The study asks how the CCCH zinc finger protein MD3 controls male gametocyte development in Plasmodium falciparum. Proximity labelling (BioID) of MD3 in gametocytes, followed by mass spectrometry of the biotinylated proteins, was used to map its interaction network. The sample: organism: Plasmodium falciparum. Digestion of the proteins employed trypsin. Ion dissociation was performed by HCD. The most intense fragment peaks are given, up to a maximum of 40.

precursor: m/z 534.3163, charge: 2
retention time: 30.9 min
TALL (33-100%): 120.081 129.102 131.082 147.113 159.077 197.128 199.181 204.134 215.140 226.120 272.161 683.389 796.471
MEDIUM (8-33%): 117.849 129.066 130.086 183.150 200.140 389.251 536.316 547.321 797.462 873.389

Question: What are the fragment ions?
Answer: immonium F 120.081, y1-H2O 129.102, y1-NH3 130.086, a2 131.082, y1 147.113, b2 159.077, b3 272.161, y3 389.251, y4 536.316, y5 683.389, y6 796.471

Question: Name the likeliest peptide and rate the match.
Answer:
1. SALIFFNKK [99%]